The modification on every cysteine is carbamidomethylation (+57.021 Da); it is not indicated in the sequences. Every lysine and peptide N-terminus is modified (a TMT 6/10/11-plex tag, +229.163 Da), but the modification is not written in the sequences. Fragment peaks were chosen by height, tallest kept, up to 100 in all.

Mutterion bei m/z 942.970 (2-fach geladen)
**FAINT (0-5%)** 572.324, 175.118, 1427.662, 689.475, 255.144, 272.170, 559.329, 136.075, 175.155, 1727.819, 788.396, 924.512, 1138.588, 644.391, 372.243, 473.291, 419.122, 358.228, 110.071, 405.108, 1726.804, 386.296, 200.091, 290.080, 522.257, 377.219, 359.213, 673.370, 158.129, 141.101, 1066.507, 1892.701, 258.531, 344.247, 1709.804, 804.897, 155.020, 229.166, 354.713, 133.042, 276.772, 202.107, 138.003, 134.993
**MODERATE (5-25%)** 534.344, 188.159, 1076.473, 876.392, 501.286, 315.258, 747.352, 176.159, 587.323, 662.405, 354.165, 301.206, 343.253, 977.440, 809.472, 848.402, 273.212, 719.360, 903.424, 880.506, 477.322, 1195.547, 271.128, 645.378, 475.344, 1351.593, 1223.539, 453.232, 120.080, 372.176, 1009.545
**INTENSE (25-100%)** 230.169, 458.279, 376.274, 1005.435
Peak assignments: y1 at 376.27, y2 at 477.32, y3 at 534.34, y4 at 662.41, y5 at 809.47, y6 at 880.51, y7 at 1009.55, y8 at 1138.59, y10 at 1427.66, b1 at 343.25, b2 at 458.28, b3 at 587.32, b4 at 747.35, b5 at 876.39, b6 at 1005.44, b7 at 1076.47, b8 at 1223.54, b9 at 1351.59, y4-H2O at 644.39, y4-NH3 at 645.38, a1 at 315.26, a3 at 559.33, a4 at 719.36, a5 at 848.40, a6 at 977.44, a8 at 1195.55, internal EC at 290.08, internal DEC at 405.11, internal ECE at 419.12, F immonium at 120.08, C(cam) immonium at 133.04, whole tag at 230.17
Proposed sequence: LDECEEAFQGTK, probability 0.90
Share of listed intensity explained: 66% | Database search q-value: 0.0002 | Order taken from the database: none

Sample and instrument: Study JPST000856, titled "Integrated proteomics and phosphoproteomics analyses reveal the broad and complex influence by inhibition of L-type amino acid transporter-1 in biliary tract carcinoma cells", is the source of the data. The biological material was derived from Homo sapiens. Sample conditions: strain: KKU-213; material: biliary tract cancer cells; extract: whole proteome. Peptides were generated by digestion with trypsin. Data acquired on Q Exactive.